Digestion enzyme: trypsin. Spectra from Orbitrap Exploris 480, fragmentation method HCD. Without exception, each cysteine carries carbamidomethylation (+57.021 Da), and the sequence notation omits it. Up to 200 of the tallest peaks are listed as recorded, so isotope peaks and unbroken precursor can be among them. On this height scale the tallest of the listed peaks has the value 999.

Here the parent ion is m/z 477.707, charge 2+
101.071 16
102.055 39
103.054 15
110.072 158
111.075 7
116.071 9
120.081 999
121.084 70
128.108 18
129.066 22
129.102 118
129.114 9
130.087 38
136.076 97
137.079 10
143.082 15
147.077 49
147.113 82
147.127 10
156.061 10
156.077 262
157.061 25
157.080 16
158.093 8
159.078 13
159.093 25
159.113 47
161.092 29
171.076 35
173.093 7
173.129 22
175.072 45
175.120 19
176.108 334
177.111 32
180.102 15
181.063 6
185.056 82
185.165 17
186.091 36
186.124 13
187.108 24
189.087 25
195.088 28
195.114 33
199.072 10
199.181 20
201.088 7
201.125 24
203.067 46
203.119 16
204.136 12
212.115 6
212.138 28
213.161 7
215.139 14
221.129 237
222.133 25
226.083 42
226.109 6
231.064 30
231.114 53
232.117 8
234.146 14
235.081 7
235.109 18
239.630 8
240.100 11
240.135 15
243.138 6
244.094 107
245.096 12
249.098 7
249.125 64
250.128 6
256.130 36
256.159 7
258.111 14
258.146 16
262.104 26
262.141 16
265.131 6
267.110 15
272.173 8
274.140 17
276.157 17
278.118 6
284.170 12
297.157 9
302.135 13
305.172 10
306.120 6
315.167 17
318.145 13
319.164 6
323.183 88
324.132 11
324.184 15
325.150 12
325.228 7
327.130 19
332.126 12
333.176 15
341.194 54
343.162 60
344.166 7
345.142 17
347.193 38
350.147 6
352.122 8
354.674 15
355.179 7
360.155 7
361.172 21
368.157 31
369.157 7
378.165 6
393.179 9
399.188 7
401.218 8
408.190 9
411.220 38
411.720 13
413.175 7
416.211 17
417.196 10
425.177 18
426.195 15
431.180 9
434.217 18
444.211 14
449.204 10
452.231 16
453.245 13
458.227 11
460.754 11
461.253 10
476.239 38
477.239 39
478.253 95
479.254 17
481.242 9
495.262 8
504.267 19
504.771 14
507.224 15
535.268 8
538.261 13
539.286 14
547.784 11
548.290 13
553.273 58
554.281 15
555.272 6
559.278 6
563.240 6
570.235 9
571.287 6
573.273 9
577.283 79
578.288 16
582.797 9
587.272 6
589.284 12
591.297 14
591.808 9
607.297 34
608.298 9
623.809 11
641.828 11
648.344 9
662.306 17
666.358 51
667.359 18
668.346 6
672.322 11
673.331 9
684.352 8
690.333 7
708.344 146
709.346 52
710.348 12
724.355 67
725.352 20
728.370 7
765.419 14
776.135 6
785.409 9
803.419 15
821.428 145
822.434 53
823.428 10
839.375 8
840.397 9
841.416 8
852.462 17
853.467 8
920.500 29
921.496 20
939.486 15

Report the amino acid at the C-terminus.
Lysine, K.

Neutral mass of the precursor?
In daltons, 953.399, from (m/z − 1.00728) × 2.

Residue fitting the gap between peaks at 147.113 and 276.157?
The interval measures 129.044 and matches glutamate (E), residue mass 129.043.

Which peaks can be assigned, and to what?
147.113 is y1, 276.157 is y2, 347.193 is y3, 577.283 is y5, 724.355 is y6, 839.375 is y7, 231.064 is b2, 129.102 is y1-H2O, 130.087 is y1-NH3, 258.146 is y2-H2O, 458.227 is y4-H2O, 559.278 is y5-H2O, 203.067 is a2, 302.135 is internal TEA, 360.155 is internal FTE-H2O, 378.165 is internal FTE, 431.180 is internal TEAE, 449.204 is internal FTEA, 102.055 is immonium E, 120.081 is immonium F, 121.084 is immonium F 13C, 578.288 is y5 13C, 725.352 is y6 13C

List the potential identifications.
DDFTEAEK (95%)

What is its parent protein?
Uncharacterized protein (A0A8R2AJR0), residues 303 to 310; the same sequence is also encoded elsewhere (other genes: 1).